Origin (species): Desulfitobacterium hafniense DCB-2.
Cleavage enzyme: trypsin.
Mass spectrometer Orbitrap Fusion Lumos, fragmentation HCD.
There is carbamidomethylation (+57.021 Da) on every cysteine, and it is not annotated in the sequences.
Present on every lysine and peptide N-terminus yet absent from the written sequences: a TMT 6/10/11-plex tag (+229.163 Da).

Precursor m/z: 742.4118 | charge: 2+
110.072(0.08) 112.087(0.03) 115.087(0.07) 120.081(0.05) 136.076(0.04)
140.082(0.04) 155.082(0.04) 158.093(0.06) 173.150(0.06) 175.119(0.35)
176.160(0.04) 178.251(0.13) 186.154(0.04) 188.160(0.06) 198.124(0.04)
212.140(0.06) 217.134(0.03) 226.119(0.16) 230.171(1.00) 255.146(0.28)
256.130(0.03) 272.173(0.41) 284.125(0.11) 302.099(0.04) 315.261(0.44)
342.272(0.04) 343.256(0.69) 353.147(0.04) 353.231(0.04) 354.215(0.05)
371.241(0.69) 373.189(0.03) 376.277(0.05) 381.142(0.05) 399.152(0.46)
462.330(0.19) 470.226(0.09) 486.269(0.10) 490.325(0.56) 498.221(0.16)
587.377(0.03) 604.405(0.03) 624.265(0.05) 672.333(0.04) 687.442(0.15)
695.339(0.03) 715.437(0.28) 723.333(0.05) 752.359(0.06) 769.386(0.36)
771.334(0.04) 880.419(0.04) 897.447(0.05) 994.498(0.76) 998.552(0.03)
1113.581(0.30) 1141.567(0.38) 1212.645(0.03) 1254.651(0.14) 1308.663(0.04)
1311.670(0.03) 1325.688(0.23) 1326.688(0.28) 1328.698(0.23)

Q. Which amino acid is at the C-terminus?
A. Arginine [R].

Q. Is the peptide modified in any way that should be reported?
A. The answer is no.

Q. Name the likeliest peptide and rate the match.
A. LFPQPGEDVPR - firm

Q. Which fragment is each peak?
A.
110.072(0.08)[?] 112.087(0.03)[imm(R-NH3)] 115.087(0.07)[?] 120.081(0.05)[imm(F)] 136.076(0.04)[?]
140.082(0.04)[?] 155.082(0.04)[int PG] 158.093(0.06)[y1-NH3] 173.150(0.06)[?] 175.119(0.35)[y1]
176.160(0.04)[?] 178.251(0.13)[?] 186.154(0.04)[?] 188.160(0.06)[?] 198.124(0.04)[int PQ-CO]
212.140(0.06)[?] 217.134(0.03)[?] 226.119(0.16)[int PQ] 230.171(1.00)[whole tag] 255.146(0.28)[y2-NH3]
256.130(0.03)[?] 272.173(0.41)[y2] 284.125(0.11)[int PGE] 302.099(0.04)[int GED] 315.261(0.44)[a1]
342.272(0.04)[?] 343.256(0.69)[b1] 353.147(0.04)[?] 353.231(0.04)[y3-H2O] 354.215(0.05)[y3-NH3]
371.241(0.69)[y3] 373.189(0.03)[int FPQ] 376.277(0.05)[?] 381.142(0.05)[?] 399.152(0.46)[int PGED]
462.330(0.19)[a2] 470.226(0.09)[?] 486.269(0.10)[y4] 490.325(0.56)[b2] 498.221(0.16)[int PGEDV]
587.377(0.03)[b3] 604.405(0.03)[?] 624.265(0.05)[int PQPGED] 672.333(0.04)[y6] 687.442(0.15)[a4]
695.339(0.03)[?] 715.437(0.28)[b4] 723.333(0.05)[?] 752.359(0.06)[y7-NH3] 769.386(0.36)[y7]
771.334(0.04)[?] 880.419(0.04)[y8-NH3] 897.447(0.05)[y8] 994.498(0.76)[y9] 998.552(0.03)[b7]
1113.581(0.30)[b8] 1141.567(0.38)[y10] 1212.645(0.03)[b9] 1254.651(0.14)[?] 1308.663(0.04)[?]
1311.670(0.03)[?] 1325.688(0.23)[?] 1326.688(0.28)[?] 1328.698(0.23)[?]

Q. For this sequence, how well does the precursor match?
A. The error is +3.8 ppm relative to the theoretical m/z of 742.4090.

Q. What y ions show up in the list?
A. y1, y2, y3, y4, y6, y7, y8, y9 and y10.

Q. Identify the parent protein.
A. Restriction modification system DNA specificity domain protein (Dhaf_3951, B8FSH6), residues 186 to 196.